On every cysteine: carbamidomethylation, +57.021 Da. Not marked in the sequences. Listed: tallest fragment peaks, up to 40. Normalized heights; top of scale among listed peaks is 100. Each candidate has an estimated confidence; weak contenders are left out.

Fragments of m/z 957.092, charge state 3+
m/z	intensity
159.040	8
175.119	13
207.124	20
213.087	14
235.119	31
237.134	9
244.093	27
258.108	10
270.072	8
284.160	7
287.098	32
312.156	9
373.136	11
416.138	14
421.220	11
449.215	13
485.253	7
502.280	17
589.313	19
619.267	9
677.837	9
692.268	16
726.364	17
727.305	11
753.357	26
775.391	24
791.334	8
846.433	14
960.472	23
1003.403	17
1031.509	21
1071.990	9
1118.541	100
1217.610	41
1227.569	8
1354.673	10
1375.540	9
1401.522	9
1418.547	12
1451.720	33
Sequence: [Carbamyl]-DQEPDVHYDFEPHVSANAWSPVMR (confidence 99%)
Modifications: carbamylation on the N-terminus
Monoisotopic mass: 2868.2562 Da
Intensity explained: 83%
Bonds covered: 15 of 23
Protein match: Rho GTPase-activating protein 45 (ARHGAP45, Q92619)
Location: 550-573
Protein's organism: Homo sapiens
Neutral mass: 2868.254 Da
Order not fixed by the main ion series: P4-V6, H7-E11, P21-M23
Interpreted peaks: y1 = 175.12 | y4 = 502.28 | y5 = 589.31 | y6 = 775.39 | y7 = 846.43 | y8 = 960.47 | y9 = 1031.51 | y10 = 1118.54 | y11 = 1217.61 | y12 = 1354.67 | y12^2 = 677.84 | y13 = 1451.72 | y13^2 = 726.36 | y18^2 = 1071.99 | y21^2 = 1227.57 | b1 = 159.04 | b2 = 287.10 | b3 = 416.14 | b11 = 1418.55 | y4-17 = 485.25 | b2-17 = 270.07 | b11-17 = 1401.52 | internal-PH-28 = 207.12 | internal-PD = 213.09 | internal-PH = 235.12 | internal-VH = 237.13 | internal-QE = 258.11 | internal-SPV = 284.16 | internal-PDV = 312.16 | internal-PHVS = 421.22 | internal-PDVH = 449.22 | internal-PDVHYD = 727.31

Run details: This sample is of Homo sapiens origin. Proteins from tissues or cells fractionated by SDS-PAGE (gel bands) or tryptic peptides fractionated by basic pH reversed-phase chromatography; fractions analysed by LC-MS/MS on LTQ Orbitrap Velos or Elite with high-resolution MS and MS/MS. Sample details: clinical group: histologically normal; time: adult; material: CD4+ T cells; extract: basic reversed-phase peptide fractionation; method: basic reversed-phase fractionation, LTQ Orbitrap Elite; fraction: 06. The digesting enzyme was trypsin. Fragmentation mode: HCD.